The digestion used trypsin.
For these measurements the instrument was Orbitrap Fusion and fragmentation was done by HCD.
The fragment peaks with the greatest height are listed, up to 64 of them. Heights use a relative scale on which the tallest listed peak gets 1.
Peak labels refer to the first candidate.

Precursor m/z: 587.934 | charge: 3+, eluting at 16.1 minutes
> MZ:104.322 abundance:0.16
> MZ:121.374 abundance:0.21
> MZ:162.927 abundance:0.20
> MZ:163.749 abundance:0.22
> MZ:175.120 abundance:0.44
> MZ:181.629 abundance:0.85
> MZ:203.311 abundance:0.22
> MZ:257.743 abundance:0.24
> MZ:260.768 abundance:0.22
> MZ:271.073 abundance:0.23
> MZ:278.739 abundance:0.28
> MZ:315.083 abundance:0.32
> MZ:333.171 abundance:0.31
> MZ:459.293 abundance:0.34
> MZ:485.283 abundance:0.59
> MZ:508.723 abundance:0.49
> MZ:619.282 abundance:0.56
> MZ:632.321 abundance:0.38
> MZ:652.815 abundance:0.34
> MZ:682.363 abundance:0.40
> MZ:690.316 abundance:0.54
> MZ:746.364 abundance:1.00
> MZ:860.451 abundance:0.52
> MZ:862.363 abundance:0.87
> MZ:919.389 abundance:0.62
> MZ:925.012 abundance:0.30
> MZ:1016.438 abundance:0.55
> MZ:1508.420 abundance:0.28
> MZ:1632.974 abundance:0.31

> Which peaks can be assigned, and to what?
y1 175.120, b4 485.283, y10++ 508.723, y5 619.282, b5 632.321, b6-CH4SO 682.363, y6 690.316, b6 746.364, y8 862.363, y9 919.389, y10 1016.438

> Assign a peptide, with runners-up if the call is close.
RLTNM[Oxidation]NPGGDASNQDR
Match confidence: high

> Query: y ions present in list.
y1, y5, y6, y8, y9 and y10.

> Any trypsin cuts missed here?
Missed cleavage count: 1; located after R1.

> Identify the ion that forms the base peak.
Peak m/z 746.364 -> b6: the first 6 residues (RLTNMN), charge 1+.